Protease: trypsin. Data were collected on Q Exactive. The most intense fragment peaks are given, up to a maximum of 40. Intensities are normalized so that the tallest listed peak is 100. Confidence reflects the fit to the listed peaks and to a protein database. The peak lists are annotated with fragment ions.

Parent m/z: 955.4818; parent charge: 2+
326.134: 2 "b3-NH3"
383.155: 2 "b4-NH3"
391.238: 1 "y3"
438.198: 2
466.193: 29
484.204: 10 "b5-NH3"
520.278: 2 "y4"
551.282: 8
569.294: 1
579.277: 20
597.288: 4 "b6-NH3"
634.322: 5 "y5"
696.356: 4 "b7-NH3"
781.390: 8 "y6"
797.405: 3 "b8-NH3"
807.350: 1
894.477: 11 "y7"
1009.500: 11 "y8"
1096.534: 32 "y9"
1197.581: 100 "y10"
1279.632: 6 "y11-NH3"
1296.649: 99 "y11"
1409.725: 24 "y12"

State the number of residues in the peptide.
Peptide length = 17 residues.

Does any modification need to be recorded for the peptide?
Nope.

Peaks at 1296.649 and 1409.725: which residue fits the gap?
The observed gap, 113.076, agrees with the residue mass of leucine or isoleucine (L/I), 113.084.

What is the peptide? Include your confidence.
QDVGTIVTSDLFNEMLK
Assignment confidence: 99%